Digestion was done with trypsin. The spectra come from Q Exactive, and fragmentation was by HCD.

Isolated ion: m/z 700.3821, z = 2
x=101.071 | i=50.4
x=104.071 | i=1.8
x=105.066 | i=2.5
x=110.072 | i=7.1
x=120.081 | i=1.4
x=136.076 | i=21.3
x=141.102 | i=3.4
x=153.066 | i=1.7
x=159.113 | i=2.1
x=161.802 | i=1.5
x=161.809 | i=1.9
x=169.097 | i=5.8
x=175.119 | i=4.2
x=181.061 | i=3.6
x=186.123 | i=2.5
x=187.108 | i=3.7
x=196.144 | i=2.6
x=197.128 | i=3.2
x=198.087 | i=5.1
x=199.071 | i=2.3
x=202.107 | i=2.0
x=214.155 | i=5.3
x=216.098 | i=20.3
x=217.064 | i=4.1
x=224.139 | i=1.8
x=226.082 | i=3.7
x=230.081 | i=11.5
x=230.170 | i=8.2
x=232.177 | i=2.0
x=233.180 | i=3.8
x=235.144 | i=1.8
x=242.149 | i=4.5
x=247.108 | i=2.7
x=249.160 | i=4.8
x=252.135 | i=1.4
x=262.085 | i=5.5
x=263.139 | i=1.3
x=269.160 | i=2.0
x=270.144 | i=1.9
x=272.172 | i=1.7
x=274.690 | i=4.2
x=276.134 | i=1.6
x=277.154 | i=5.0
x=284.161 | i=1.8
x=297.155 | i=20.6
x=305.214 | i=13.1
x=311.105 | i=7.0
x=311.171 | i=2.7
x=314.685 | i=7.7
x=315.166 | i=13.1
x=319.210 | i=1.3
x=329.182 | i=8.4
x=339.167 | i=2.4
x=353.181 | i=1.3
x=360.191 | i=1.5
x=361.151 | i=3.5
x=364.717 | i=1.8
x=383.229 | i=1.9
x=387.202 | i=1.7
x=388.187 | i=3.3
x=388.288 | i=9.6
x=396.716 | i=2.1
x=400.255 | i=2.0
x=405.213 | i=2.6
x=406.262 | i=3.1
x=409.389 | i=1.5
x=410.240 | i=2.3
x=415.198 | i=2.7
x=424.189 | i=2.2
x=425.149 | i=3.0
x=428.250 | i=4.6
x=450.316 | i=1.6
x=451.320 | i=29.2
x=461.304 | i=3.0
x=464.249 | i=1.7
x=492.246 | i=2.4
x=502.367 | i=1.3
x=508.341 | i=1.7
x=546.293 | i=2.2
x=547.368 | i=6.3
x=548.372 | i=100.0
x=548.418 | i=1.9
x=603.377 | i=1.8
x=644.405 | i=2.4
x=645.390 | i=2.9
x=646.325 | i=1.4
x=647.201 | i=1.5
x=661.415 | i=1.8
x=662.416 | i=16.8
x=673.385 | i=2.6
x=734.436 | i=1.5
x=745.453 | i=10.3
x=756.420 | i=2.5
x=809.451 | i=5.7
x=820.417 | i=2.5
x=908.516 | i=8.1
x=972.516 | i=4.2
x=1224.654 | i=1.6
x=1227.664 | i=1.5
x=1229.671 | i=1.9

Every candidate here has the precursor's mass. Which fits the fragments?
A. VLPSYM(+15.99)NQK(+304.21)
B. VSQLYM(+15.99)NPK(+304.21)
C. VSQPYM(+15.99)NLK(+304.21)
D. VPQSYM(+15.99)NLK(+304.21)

Option B. Counting the matched b and y ions gives 1 for A, 8 for B, 3 for C and 2 for D.

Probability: 99%
Peak annotations:
imm(Q)	101.071
imm(Y)	136.076
a2	159.113
b2-H2O	169.097
b2	187.108
internal-SQ-H2O	198.087
internal-QL-CO	214.155
internal-SQ	216.098
internal-QL	242.149
internal-LY-CO	249.160
internal-M(+15.99)N	262.085
internal-LY	277.154
b3-H2O	297.155
cleaved tag	305.214
internal-YM(+15.99)	311.105
internal-SQL-H2O	311.171
b3	315.166
internal-SQL	329.182
y4-NH3++	396.716
a4	400.255
internal-QLY	405.213
b4-H2O	410.240
internal-LYM(+15.99)	424.189
internal-YM(+15.99)N	425.149
b4	428.250
y1	451.320
internal-SQLY	492.246
y2	548.372
y3-H2O	644.405
y3-NH3	645.390
y3	662.416
y4-CH4SO	745.453
y4	809.451
y5-CH4SO	908.516
y5	972.516